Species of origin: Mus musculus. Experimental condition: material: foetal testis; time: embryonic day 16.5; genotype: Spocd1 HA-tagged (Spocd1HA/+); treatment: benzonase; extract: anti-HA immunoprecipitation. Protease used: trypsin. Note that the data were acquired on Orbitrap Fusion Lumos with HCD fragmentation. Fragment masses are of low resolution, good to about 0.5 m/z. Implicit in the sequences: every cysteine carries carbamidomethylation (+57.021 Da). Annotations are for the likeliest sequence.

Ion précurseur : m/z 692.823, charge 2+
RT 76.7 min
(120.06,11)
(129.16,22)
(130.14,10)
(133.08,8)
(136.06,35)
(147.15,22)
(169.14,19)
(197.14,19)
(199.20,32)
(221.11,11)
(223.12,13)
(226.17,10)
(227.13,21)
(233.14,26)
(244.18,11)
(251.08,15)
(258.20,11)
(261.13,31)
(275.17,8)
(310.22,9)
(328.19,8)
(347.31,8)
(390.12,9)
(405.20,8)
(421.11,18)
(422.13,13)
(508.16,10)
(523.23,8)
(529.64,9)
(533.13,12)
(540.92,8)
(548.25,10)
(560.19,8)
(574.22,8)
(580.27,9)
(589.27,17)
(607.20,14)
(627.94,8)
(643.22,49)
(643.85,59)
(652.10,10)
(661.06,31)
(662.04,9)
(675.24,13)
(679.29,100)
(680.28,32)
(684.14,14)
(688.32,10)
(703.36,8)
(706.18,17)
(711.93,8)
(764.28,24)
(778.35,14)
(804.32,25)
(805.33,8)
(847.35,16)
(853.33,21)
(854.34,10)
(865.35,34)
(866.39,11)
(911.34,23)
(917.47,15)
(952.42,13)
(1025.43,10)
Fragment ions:
- 679.29: y5+
- 643.22: y10++
- 136.06: Imm-Y
- 865.35: y7+
- 680.28: y5+ isotope
- 147.15: y1+
- 129.16: y1-H2O+
- 169.14: a2+
- 197.14: b2+
- 706.18: b6+
- 589.27: b5-H2O+
- 847.35: y7-H2O+
- 778.35: y6+
- 607.20: b5+
- 258.20: y2-NH3+
- 866.39: y7+ isotope
- 120.06: Imm-F
- 688.32: b6-H2O+
- 1025.43: y8+
- 275.17: y2+
- 405.20: y3-NH3+
Shortlist: {"VPYCSVPCFQK": 0.99}
Formula: C62H93N15O17S2; Theoretical neutral mass: 1383.6315 Da; Cleavages seen: 8 of 10; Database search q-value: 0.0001; Source protein: Zinc finger HIT domain-containing protein 3 (Znhit3, Q9CQK1); Protein positions: 27-37; Neutral mass: 1383.631 Da; Residues whose order the peaks leave open: P7-F9